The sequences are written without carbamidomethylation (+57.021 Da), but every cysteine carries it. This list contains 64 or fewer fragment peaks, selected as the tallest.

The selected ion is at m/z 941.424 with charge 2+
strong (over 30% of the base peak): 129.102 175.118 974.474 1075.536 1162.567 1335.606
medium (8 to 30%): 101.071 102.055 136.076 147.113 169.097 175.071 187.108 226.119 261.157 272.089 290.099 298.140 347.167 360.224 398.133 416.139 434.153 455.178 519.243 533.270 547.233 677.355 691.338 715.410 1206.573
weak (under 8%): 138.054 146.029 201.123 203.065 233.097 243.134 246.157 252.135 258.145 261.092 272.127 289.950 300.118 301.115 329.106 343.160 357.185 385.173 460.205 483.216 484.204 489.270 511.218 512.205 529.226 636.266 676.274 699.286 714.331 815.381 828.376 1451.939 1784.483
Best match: SSDSGIEMTPAESTEVNK (prob. 0.99)
Elemental formula: C75H124N20O34S; Calculated mass: 1880.8310 Da; Bond coverage: 12 of 17; Protein: Reticulon-1 (RTN1, Q16799); Species: Homo sapiens; Precursor neutral mass: 1880.833 Da
Assigned peaks: 974.474 y9, 1075.536 y10, 129.102 y1-H2O, 1335.606 y12, 434.153 b5, 261.157 y2, 298.140 internal-PAE, 147.113 y1, 519.243 a6, 272.089 b3-H2O, 169.097 internal-PA, 1206.573 y11, 360.224 y3, 677.355 y6, 416.139 b5-H2O, 547.233 b6, 175.071 b2, 290.099 b3, 102.055 immonium E, 489.270 y4, 385.173 internal-PAES, 258.145 internal-SGI, 529.226 b6-H2O, 261.092 internal-EM, 343.160 internal-EVN, 233.097 internal-MT, 243.134 internal-IE, 676.274 b7, 203.065 internal-SD

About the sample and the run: Organism: Homo sapiens. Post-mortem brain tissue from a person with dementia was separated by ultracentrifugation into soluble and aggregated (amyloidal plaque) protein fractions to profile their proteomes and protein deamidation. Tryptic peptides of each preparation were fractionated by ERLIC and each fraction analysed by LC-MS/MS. Experimental condition: run type: fraction series; material: post-mortem brain tissue; clinical group: dementia; fraction: ERLIC fraction 14. Fragmented using HCD.